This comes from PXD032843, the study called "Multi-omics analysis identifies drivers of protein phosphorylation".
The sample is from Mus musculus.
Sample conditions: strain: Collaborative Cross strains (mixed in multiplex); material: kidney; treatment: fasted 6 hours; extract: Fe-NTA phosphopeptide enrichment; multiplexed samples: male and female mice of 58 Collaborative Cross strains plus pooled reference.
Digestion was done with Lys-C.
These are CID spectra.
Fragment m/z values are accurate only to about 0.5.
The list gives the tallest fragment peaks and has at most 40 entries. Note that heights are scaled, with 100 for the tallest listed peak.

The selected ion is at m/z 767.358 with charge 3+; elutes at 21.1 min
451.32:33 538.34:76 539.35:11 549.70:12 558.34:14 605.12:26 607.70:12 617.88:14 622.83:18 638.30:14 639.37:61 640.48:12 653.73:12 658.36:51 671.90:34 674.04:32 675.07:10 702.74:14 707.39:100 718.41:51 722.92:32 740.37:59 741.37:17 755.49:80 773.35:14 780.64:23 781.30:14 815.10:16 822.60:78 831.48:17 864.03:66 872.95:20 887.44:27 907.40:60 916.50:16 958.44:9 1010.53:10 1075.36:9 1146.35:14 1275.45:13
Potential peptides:
1. [TMTpro]-THS[Phospho]DASDDEAFTTSK[TMTpro]: 0.55
2. [TMTpro]-THSDAS[Phospho]DDEAFTTSK[TMTpro]: 0.40
From protein: Rho GTPase-activating protein 5 (Arhgap5, P97393) | Protein positions: 1172-1186 | Observed mass: 2299.052 Da
Marked peaks for the leading candidate: y1 at 451.32, y2 at 538.34, y3 at 639.37, y4 at 740.37, y5 at 887.44, y6 at 958.44, y10++ at 702.74, b7++ at 549.70, b8++ at 607.70, b9++ at 671.90, b10++ at 707.39, b11++ at 780.64, b12++ at 831.48, b8-H3PO4++ at 558.34, b9-H3PO4++ at 622.83, b10-H3PO4++ at 658.36, b13-H2O++ at 872.95, b14-H2O++ at 916.50, y2 isotope at 539.35, y3 isotope at 640.48, y4 isotope at 741.37